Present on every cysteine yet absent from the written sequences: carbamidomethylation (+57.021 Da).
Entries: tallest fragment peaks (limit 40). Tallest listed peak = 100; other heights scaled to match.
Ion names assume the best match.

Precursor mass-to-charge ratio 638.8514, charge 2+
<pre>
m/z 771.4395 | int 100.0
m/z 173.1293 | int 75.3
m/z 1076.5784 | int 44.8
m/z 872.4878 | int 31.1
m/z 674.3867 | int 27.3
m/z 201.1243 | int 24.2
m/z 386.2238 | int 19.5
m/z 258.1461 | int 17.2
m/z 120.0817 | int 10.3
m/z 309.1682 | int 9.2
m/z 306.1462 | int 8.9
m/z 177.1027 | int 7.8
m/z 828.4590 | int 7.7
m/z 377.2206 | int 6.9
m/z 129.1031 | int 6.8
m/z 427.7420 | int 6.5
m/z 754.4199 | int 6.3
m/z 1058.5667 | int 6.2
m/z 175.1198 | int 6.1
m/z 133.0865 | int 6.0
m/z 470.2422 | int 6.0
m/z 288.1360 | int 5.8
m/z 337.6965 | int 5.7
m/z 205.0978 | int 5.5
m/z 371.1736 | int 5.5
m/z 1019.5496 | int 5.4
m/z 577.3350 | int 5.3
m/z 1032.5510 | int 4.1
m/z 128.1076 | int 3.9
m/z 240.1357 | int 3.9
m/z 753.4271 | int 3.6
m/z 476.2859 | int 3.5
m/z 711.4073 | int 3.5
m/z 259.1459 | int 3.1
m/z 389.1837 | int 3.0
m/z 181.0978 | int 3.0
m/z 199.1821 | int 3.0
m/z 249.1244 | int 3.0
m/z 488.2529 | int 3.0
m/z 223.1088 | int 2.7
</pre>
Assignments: y1 +R at 175.1198, y4 +SLT at 476.2859, y5 +T at 577.3350, y6 +P at 674.3867, y6^2 at 337.6965, y7 +P at 771.4395, y7^2 at 386.2238, y8 +T at 872.4878, y9 +F at 1019.5496, y10 +G at 1076.5784, b2 +TV at 201.1243, b3 +G at 258.1461, y7-H2O at 753.4271, y7-NH3 at 754.4199, y7-H2O^2 at 377.2206, y8-H2O^2 at 427.7420, y10-H2O at 1058.5667, b3-H2O at 240.1357, b5-H2O at 488.2529, a2 at 173.1293, int(GF-CO) at 177.1027, int(GF) at 205.0978, int(FT) at 249.1244, int(GFT-H2O) at 288.1360, int(GFT) at 306.1462, imm. F at 120.0817
What it could be:
- TVGFTPPTSLTR | near certain
Modifications: none; Molecular formula: C57H93N15O18; Explained intensity: 87%; From protein: Coiled-coil domain-containing protein 6 (CCDC6, Q16204); Position in protein: 376-387; Measured neutral mass: 1275.688 Da

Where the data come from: The biological material was derived from Homo sapiens. Ions fragmented via HCD.